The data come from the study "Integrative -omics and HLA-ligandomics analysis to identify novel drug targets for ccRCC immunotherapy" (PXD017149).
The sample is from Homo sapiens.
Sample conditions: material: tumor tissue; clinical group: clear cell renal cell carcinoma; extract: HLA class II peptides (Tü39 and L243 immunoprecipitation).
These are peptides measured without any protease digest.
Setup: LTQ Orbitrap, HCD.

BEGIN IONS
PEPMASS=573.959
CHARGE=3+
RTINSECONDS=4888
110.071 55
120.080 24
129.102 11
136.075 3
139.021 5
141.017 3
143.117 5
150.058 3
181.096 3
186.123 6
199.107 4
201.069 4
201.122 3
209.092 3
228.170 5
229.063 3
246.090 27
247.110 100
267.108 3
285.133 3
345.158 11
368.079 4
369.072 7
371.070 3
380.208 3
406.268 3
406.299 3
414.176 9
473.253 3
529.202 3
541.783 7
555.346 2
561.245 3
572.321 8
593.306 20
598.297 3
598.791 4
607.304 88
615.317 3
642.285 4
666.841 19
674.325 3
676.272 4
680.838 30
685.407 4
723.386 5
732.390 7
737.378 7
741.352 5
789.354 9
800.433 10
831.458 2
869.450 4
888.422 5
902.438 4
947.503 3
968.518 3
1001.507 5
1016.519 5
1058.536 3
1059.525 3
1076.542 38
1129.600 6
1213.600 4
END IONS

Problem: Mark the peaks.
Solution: 110.071 -> imm(H); 120.080 -> imm(F); 150.058 -> y1; 228.170 -> int VK; 229.063 -> b2-NH3; 246.090 -> b2; 247.110 -> y2; 267.108 -> int EH; 285.133 -> int HF; 345.158 -> b3; 414.176 -> int FEH; 473.253 -> b4; 529.202 -> int DFEH; 561.245 -> int FEHF; 572.321 -> b5; 598.297 -> b10-H2O^2+; 598.791 -> b10-NH3^2+; 607.304 -> b10^2+; 680.838 -> b11^2+; 685.407 -> b6; 737.378 -> b12^2+; 800.433 -> b7; 947.503 -> b8; 1058.536 -> b9-H2O; 1059.525 -> b9-NH3; 1076.542 -> b9; 1213.600 -> b10

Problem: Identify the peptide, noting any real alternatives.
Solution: MNVKVLDFEHFLPM
Certainty: very high, 99%

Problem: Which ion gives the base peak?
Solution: At m/z 247.110 the ion is y2, which denotes the last 2 residues (PM), charge 1+.